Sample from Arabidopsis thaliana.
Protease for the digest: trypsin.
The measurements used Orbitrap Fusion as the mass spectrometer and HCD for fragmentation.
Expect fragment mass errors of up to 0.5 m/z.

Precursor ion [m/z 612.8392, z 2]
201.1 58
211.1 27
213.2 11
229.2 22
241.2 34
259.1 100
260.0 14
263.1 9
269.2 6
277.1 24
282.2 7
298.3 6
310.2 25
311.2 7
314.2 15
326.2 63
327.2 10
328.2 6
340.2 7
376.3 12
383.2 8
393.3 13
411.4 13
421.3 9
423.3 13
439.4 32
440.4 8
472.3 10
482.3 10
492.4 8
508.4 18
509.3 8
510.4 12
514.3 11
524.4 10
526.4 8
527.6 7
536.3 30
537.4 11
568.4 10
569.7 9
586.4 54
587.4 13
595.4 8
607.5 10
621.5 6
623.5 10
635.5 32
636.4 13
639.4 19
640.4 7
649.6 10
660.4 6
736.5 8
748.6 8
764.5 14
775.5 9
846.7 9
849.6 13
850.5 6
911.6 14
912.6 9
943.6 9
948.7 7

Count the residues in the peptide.
11 residues.

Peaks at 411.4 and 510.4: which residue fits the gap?
The two peaks differ by 99.0; this matches valine (V), residue mass 99.1.

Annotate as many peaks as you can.
mz,ion
277.1,y(2)
376.3,y(3)
586.4,y(5)
911.6,y(8)
201.1,b(2)
314.2,b(3)
411.4,b(4)
510.4,b(5)
639.4,b(6)
736.5,b(7)
849.6,b(8)
948.7,b(9)
568.4,y(5)-18
393.3,b(4)-18
492.4,b(5)-18
621.5,b(6)-18
383.2,a(4)
587.4,y(5) 13C
640.4,b(6) 13C
850.5,b(8) 13C
912.6,y(8) 13C

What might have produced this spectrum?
{"SLLPVEPLVEE": "99%"}

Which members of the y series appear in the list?
y2, y3, y5 and y8.

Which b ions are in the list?
b2, b3, b4, b5, b6, b7, b8 and b9.

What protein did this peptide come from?
Clathrin heavy chain 2 (CHC2, Q0WLB5), residues 852 to 862.

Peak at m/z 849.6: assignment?
That peak, m/z 849.6, is b(8): the first 8 residues (SLLPVEPL), charge 1+.